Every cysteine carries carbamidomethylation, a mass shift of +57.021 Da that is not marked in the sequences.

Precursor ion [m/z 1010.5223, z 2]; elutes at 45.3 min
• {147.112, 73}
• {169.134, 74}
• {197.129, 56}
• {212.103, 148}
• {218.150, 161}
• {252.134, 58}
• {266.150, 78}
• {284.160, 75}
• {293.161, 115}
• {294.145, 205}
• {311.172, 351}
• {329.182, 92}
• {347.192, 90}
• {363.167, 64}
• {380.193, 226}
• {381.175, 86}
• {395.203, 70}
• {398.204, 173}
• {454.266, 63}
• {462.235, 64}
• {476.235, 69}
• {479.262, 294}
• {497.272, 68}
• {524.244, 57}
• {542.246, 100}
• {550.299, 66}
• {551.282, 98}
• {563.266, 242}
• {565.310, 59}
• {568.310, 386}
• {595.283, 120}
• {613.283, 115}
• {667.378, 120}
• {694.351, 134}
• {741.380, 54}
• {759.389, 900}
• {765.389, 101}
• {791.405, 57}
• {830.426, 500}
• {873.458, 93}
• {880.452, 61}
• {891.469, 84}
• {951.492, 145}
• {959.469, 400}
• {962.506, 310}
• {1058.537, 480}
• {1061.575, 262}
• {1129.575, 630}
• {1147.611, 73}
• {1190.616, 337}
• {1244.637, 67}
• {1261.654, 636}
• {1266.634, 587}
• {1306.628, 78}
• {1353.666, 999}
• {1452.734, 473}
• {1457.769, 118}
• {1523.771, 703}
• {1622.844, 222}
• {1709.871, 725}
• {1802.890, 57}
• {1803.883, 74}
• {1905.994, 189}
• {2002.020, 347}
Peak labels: 147.11 (y1), 218.15 (y2), 347.19 (y3), 476.24 (y4), 563.27 (y5), 759.39 (y7), 830.43 (y8), 959.47 (y9), 1058.54 (y10), 1129.58 (y11), 1266.63 (y12), 1353.67 (y13), 1452.73 (y14), 1523.77 (y15), 1622.84 (y16), 1709.87 (y17), 1905.99 (y19), 212.10 (b2), 311.17 (b3), 398.20 (b4), 497.27 (b5), 568.31 (b6), 667.38 (b7), 891.47 (b9), 962.51 (b10), 1061.58 (b11), 1190.62 (b12), 1261.65 (b13), 1457.77 (b15), 1802.89 (b18), 329.18 (y3-18), 741.38 (y7-18), 293.16 (b3-18), 294.15 (b3-17), 380.19 (b4-18), 381.18 (b4-17), 479.26 (b5-18), 550.30 (b6-18), 551.28 (b6-17), 873.46 (b9-18), 1244.64 (b13-17), 169.13 (internal-PV-28), 197.13 (internal-PV), 266.15 (internal-PVS-18), 284.16 (internal-PVS), 395.20 (internal-AVSH), 454.27 (internal-PVSVA), 542.25 (internal-PVSEE), 613.28 (internal-PVSEEA), 1803.88 (b18 isotope)
Candidates: {"NPVSVAVSHAVEAPVSEEAK": "99%"}
Molecular formula: C87H142N24O31
Calculated mass: 2019.0273 Da
Error: +1.4 ppm
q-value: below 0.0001
Neutral mass: 2019.030 Da

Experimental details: Comparative genomics of bovine digital dermatitis treponemes, human treponemes and a bovine gastrointestinal treponeme, supported by shotgun proteomics of the sequenced strains grown in routine culture. Proteomes were used to confirm expression of genes unique to bovine strains, such as the phosphate utilisation cluster and the mannuronic acid sugar pathway. Sample details: organism: Treponema phagedenis; material: cell pellet. The digestion used trypsin. What were the spectra measured on? Q Exactive.